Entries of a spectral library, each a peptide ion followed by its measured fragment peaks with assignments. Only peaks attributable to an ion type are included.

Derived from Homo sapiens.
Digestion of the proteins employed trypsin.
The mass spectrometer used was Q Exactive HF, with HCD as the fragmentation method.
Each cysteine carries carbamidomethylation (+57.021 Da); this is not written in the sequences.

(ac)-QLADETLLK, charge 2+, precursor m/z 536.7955
129.102 14 y1-H2O
130.086 7 y1-NH3
143.081 27 a1
147.112 15 y1
171.076 100 b1
260.196 11 y2
284.161 9 b2
718.397 16 y6
789.433 24 y7
902.517 23 y8
Confidence in the match: 90%

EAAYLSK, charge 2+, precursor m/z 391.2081
129.102 37 y1-H2O
130.086 23 y1-NH3
136.076 100 imm. Y
147.113 46 y1
173.092 13 a2
183.076 11 b2-H2O
201.087 4 b2
201.123 5 int. LS
207.113 16 int. AY-CO
216.134 10 y2-H2O
234.145 61 y2
235.108 10 int. AY
347.229 37 y3
510.292 22 y4
581.329 19 y5
652.364 4 y6
Confidence in the match: 99%

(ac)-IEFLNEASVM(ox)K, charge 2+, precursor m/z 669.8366
120.081 100 imm. F
128.107 64 a1
129.102 40 y1-H2O
130.086 20 y1-NH3
147.113 31 y1
156.102 55 b1
285.144 95 b2
294.148 37 y2
432.214 20 b3
480.249 22 y4
551.287 15 y5
680.326 15 y6
730.374 26 y7-CH4SO
794.370 38 y7
843.456 17 y8-CH4SO
907.457 15 y8
Confidence in the match: 90%